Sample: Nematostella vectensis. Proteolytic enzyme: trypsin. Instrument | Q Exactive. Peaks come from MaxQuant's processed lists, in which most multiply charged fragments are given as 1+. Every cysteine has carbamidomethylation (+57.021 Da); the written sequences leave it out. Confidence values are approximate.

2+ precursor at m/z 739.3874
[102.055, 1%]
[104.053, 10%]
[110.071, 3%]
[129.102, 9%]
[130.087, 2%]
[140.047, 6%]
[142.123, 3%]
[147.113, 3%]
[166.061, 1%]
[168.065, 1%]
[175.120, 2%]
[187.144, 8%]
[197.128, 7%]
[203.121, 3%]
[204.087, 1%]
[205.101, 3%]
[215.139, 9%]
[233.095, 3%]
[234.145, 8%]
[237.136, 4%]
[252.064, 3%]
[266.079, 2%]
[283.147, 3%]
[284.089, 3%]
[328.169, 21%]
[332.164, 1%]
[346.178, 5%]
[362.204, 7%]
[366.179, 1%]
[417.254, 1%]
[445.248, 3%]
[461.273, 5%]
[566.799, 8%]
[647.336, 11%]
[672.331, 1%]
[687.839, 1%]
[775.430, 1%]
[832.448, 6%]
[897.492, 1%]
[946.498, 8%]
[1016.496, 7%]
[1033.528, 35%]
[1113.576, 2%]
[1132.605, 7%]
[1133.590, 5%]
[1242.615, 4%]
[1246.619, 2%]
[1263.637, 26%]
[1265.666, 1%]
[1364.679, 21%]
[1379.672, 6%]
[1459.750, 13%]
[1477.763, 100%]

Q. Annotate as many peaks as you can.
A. 102.06 is imm E; 104.05 is imm M; 129.10 is y1-H2O; 130.09 is y1-NH3; 147.11 is y1; 187.14 is a2; 197.13 is b2-H2O; 205.10 is int TM-CO; 215.14 is b2; 233.10 is int TM; 234.15 is y2; 328.17 is b3-H2O; 332.16 is int TMV; 346.18 is b3; 362.20 is y4; 417.25 is a4; 445.25 is b4; 461.27 is y5; 566.80 is y12++; 647.34 is y7; 775.43 is y8; 832.45 is y9; 946.50 is y10; 1016.50 is y11-NH3; 1033.53 is y11; 1132.61 is y12; 1246.62 is y13-NH3; 1263.64 is y13; 1364.68 is y14; 1477.76 is precursor

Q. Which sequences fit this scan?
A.
  ITMVSNGKGEVGASK, 0.99

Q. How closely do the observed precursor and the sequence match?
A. The theoretical value, m/z 739.3876, yields a relative error of -0.3 ppm.

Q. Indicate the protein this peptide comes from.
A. Band 7 domain-containing protein (NEMVEDRAFT_v1g160746, A7RMZ4), residues 380 to 394.